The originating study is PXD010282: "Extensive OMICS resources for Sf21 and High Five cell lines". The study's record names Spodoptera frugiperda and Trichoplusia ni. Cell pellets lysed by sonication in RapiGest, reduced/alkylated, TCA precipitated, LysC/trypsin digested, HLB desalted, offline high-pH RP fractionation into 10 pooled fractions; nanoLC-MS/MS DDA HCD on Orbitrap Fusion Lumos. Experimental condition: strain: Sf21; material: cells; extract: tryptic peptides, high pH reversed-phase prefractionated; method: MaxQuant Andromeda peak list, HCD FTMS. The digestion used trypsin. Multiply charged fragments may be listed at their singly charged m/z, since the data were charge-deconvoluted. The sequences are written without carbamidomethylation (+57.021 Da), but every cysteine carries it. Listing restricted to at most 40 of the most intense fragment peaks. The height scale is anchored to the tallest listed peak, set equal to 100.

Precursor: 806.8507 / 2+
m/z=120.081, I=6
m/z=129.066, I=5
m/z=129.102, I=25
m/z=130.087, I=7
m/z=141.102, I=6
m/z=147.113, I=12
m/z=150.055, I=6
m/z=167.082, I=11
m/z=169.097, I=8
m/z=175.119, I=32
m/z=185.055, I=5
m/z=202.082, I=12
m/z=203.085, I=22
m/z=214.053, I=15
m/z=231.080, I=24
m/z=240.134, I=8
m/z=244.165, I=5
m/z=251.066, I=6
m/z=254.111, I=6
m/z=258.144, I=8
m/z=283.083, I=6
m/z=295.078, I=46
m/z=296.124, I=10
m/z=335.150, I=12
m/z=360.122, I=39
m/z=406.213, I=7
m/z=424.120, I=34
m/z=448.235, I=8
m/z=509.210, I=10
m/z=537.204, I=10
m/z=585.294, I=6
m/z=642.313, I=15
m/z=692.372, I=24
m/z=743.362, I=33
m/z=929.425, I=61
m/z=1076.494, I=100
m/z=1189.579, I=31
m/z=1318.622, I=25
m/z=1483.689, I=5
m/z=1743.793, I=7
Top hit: M[+15.9949]M[+15.9949]EIFGETGHLCR
Chance of being right: 0.99
Modified residues: oxidation on M1 and oxidation on M2; Molecular formula: C66H105N19O22S3; Theoretical neutral mass: 1611.6844 Da; Precursor error: +1.5 ppm; Bonds covered: 10 of 12; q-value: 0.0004; Species: Spodoptera frugiperda
Peak labels:
* 120.081 = imm(F)
* 175.119 = y1
* 231.080 = b2-CH4SO
* 295.078 = b2
* 335.150 = y2
* 360.122 = b3-CH4SO
* 424.120 = b3
* 448.235 = y3
* 509.210 = a4
* 537.204 = b4
* 585.294 = y4
* 642.313 = y5
* 743.362 = y6
* 929.425 = y8
* 1076.494 = y9
* 1189.579 = y10
* 1318.622 = y11